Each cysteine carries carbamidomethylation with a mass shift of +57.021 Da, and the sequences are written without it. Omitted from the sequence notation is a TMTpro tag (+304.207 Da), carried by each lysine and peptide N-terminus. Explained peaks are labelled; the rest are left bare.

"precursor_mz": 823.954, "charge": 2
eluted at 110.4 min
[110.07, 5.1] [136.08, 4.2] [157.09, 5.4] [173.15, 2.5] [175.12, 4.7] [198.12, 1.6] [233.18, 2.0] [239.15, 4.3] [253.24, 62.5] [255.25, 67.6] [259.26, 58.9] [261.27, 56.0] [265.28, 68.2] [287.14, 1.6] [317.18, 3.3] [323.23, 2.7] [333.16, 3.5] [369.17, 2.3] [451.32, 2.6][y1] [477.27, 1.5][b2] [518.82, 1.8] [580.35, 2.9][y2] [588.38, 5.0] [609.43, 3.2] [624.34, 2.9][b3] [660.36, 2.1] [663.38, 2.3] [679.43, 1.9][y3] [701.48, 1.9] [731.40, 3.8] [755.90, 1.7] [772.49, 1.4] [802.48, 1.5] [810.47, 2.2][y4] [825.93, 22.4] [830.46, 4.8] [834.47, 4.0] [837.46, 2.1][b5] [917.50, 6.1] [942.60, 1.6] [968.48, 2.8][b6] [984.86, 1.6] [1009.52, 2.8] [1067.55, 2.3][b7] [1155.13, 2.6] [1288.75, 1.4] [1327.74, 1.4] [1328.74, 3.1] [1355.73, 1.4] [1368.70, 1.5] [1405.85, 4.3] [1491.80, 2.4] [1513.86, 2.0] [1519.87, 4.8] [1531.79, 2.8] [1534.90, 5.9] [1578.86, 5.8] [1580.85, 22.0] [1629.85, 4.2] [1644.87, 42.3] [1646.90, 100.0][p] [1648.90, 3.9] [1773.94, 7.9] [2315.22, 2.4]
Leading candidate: GDFVNMVEK
Est. probability: 45%
Other candidates: none in contention

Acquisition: Sample organism: Cricetulus griseus. Sample conditions: run type: fraction series; strain: CHO-K1 GS; material: cells; extract: tryptic peptides, high pH reversed-phase fraction; fraction: fraction 3. Digestion: trypsin. Note that the instrument was timsTOF Pro.